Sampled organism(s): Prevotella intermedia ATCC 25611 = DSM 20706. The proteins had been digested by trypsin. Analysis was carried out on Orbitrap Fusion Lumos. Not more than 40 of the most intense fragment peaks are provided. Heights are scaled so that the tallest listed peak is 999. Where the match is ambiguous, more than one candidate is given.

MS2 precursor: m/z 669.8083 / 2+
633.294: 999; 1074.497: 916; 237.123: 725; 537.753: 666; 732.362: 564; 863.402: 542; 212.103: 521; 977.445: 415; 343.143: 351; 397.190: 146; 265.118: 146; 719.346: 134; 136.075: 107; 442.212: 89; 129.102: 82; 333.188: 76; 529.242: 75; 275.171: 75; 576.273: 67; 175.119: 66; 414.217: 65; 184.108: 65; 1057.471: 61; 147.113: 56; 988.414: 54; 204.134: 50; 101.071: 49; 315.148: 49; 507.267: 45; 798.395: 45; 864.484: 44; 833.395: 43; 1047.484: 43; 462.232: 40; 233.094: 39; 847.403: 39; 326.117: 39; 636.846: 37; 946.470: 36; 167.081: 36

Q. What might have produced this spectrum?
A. TYPNMVGNESAR
P(correct): 99%

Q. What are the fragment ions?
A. 136.075 is imm(Y) | 175.119 is y1 | 184.108 is internal PN-CO | 212.103 is internal PN | 237.123 is a2 | 265.118 is b2 | 333.188 is y3 | 343.143 is internal PNM | 442.212 is internal PNMV | 462.232 is y4 | 529.242 is y10-NH3++ | 537.753 is y10++ | 576.273 is y5 | 633.294 is y6 | 732.362 is y7 | 863.402 is y8 | 977.445 is y9 | 988.414 is b9-H2O | 1057.471 is y10-NH3 | 1074.497 is y10
Likely co-fragmented peptide: EYAEQPDGQFR/2 at m/z 670.30, with 507.267 is y4 | 719.346 is y6 | 847.403 is y7 | 1047.484 is y9